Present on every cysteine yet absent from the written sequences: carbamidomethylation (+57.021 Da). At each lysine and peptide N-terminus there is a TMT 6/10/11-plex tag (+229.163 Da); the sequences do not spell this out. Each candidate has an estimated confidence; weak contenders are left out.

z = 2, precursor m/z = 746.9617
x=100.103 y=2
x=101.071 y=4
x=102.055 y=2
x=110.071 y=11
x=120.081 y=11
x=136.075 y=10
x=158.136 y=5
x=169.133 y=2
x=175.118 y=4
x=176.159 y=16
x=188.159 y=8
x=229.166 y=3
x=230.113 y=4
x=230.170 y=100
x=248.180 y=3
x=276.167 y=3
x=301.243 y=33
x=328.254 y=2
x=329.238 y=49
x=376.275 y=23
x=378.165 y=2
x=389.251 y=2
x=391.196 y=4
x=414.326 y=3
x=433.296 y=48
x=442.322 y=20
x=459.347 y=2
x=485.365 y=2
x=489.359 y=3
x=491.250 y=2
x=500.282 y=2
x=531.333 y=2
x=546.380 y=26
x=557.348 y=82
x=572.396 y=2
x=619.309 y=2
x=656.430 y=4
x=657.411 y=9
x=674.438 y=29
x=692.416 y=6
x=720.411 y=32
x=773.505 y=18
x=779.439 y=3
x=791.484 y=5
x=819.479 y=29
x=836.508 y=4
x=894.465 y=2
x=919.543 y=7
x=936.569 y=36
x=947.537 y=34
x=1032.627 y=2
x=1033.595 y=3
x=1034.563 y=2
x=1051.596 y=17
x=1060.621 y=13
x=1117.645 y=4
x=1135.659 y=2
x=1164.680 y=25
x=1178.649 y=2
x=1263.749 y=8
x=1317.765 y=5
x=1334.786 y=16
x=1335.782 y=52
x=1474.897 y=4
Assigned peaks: immonium Q (101.07) | immonium Y (136.08) | intact tag (230.17) | a1 (301.24) | b1 (329.24) | y1 (376.28) | int DYV (378.17) | int YVQ (391.20) | a2 (414.33) | y2 (433.30) | b2 (442.32) | int LDYV (491.25) | y3 (546.38) | b3 (557.35) | y4-H2O (656.43) | y4-NH3 (657.41) | y4 (674.44) | a4 (692.42) | b4 (720.41) | y5 (773.51) | a5 (791.48) | b5 (819.48) | y6-NH3 (919.54) | y6 (936.57) | b6 (947.54) | a7 (1032.63) | y7-H2O (1033.60) | y7-NH3 (1034.56) | y7 (1051.60) | b7 (1060.62) | b8 (1117.65) | y8 (1164.68)
Suggested sequence: VLDYVQIGK 99%
Calculated mass: 1491.9067 Da
Bond coverage: 8 of 8
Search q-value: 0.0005
Protein's organism: Nematostella vectensis
Residues the ladder does not order: none

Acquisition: The sample was sourced from Nematostella vectensis. Recorded for this sample: material: decellularized mesoglea (extracellular matrix). The digest was prepared with trypsin. Note that the instrument was Q Exactive.